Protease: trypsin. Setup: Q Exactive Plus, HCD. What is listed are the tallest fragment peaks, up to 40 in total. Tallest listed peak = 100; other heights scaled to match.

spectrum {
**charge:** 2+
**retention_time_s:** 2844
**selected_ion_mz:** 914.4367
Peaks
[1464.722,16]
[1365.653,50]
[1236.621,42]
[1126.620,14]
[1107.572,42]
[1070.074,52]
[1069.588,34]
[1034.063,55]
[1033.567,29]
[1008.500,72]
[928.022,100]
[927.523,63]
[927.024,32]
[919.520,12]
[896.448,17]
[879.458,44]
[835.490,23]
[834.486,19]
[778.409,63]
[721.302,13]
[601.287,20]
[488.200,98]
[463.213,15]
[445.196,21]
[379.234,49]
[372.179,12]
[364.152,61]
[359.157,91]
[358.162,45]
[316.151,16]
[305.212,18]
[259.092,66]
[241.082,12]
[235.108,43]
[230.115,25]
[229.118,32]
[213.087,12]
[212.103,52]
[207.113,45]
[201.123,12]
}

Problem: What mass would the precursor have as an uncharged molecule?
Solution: M = (m/z − 1.00728) × 2 = 1826.859 Da.

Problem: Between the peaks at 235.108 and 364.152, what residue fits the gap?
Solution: With a residue mass of 129.043, glutamate (E) matches the gap of 129.044.

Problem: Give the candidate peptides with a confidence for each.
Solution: SFEVEEVETPNSTPPR[Label:13C(6)15N(4)] [0.99]

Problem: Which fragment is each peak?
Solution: y9 at 1008.500; y7 at 778.409; b3 at 364.152; y12 at 1365.653; y3 at 379.234; a2 at 207.113; internal EVE at 358.162; y8 at 879.458; b2 at 235.108; y11 at 1236.621; y10 at 1107.572; y13 at 1464.722; b6 at 721.302

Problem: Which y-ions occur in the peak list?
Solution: y3, y7, y8, y9, y10, y11, y12 and y13.

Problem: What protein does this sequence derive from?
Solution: Septin-9 (SEPTIN9, Q9UHD8), residues 30 to 45.

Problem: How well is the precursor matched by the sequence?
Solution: The calculated value is m/z 914.4354, and the resulting error is +1.5 ppm.